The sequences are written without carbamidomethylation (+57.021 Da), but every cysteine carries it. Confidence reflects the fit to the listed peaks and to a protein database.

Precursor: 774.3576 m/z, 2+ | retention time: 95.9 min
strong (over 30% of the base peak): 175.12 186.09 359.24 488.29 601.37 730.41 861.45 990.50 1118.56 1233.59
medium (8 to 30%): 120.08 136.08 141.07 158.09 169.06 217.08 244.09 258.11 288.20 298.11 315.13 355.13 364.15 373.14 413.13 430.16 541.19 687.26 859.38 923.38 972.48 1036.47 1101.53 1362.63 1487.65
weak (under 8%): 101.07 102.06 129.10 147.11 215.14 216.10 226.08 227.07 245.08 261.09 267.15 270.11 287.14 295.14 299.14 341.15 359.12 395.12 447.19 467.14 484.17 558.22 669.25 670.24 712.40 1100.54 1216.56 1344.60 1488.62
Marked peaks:
- 175.12: y1 +R
- 288.20: y2 +L
- 359.24: y3 +A
- 488.29: y4 +E
- 601.37: y5 +L
- 730.41: y6 +E
- 861.45: y7 +M
- 990.50: y8 +E
- 1118.56: y9 +Q
- 1233.59: y10 +D
- 1362.63: y11 +E
- 186.09: b2 +AN
- 315.13: b3 +E
- 430.16: b4 +D
- 558.22: b5 +Q
- 687.26: b6 +E
- 712.40: y6-18
- 972.48: y8-18
- 1100.54: y9-18
- 1101.53: y9-17
- 1216.56: y10-17
- 169.06: b2-17
- 298.11: b3-17
- 413.13: b4-17
- 541.19: b5-17
- 669.25: b6-18
- 670.24: b6-17
- 158.09: a2
- 287.14: a3
- 216.10: int(NE-28)
- 217.08: int(ED-28)
- 226.08: int(NE-18)
- 227.07: int(ED-18)
- 244.09: int(NE)
- 245.08: int(ED)
- 258.11: int(QE)
- 261.09: int(EM)
- 355.13: int(EDQ-18)
- 359.12: int(NED)
- 373.14: int(EDQ)
- 101.07: imm. Q
- 102.06: imm. E
Potential peptides:
  ANEDQEMELEALR: 99%
Modifications: none | Formula: C62H102N18O26S | Calculated monoisotopic mass: 1546.6933 Da | Explained intensity: 84% | Bonds covered: 11 of 12 | Taxon: Homo sapiens

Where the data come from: Sample from Homo sapiens. Sample conditions: strain: HMEC; material: cell line. The fragmentation method was HCD.